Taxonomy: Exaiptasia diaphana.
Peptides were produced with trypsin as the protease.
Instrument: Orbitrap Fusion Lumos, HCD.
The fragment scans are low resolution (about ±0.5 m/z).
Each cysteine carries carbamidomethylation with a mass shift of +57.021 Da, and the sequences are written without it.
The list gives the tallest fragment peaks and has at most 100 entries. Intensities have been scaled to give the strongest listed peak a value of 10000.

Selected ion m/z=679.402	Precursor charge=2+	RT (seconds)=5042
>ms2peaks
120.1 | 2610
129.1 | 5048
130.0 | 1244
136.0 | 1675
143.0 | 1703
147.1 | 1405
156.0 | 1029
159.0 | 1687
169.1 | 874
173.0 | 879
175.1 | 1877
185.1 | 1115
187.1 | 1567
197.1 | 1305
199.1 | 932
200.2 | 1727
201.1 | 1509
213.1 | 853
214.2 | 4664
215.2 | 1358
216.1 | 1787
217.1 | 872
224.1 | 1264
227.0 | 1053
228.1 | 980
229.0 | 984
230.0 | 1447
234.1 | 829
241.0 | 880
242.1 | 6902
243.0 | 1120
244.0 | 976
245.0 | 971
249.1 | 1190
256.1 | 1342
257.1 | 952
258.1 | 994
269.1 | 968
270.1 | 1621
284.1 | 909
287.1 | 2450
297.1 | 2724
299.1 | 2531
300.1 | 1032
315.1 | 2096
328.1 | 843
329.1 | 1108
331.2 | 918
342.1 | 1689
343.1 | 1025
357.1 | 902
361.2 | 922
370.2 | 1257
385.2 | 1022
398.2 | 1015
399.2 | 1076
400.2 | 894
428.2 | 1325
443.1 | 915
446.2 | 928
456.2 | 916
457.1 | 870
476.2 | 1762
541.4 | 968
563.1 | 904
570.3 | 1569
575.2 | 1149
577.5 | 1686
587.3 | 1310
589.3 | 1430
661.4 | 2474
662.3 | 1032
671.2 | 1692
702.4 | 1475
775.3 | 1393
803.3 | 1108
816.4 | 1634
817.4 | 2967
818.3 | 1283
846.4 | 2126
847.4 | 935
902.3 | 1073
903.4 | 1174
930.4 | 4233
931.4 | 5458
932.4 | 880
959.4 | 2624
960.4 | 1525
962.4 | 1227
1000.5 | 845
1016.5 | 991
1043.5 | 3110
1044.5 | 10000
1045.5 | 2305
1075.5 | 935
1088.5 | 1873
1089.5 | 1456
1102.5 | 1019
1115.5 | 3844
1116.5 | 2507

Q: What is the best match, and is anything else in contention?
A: VSQIIDLLDLTK
Assignment confidence: very high, 99%
Alternative assignments: none in contention

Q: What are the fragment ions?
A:
* 129.1 = y1-H2O
* 147.1 = y1
* 159.0 = a2
* 169.1 = b2-H2O
* 187.1 = b2
* 230.0 = y2-H2O
* 287.1 = a3
* 297.1 = b3-H2O
* 315.1 = b3
* 361.2 = y3
* 428.2 = b4
* 476.2 = y4
* 541.4 = b5
* 589.3 = y5
* 702.4 = y6
* 817.4 = y7
* 818.3 = y7 M+1
* 930.4 = y8
* 1043.5 = y9

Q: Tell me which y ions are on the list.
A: y1, y3, y4, y5, y6, y7, y8 and y9.

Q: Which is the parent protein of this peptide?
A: ABC transporter domain-containing protein (A0A913XAU3), residues 413 to 424.